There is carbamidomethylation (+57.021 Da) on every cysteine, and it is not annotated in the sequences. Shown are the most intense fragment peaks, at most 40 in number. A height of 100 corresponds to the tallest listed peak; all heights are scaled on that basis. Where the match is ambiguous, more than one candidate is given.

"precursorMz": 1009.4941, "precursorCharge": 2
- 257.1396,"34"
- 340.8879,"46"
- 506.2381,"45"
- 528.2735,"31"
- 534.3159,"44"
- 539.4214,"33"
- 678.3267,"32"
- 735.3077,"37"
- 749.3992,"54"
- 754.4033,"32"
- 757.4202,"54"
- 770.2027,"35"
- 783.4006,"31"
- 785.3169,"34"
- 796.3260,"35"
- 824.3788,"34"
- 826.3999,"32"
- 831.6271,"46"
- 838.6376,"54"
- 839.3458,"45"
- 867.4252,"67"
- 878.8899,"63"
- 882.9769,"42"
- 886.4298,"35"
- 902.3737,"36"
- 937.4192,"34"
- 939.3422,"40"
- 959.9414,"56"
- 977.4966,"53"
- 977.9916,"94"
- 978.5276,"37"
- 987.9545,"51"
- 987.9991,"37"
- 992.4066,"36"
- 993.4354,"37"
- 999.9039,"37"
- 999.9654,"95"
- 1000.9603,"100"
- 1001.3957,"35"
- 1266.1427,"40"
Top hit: HFLQSGLMAM[+15.9949]EPQTGNIK, long shot, 30%; HFLQSGLM[+15.9949]AMEPQTGNIK, long shot, 30%
Measured neutral mass: 2016.974 Da
Annotation (best match): y7 at 757.4202, y16++ at 867.4252, b7 at 783.4006, a2 at 257.1396, prec-CH4SO++ at 977.4966, prec-CH4SO++ 13C at 977.9916

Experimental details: The sample was taken from Flavobacterium sp. F52. The sample: material: whole cells; medium: minimal A medium with glucose. The protease here was trypsin. The experiment used Orbitrap Fusion as its mass spectrometer.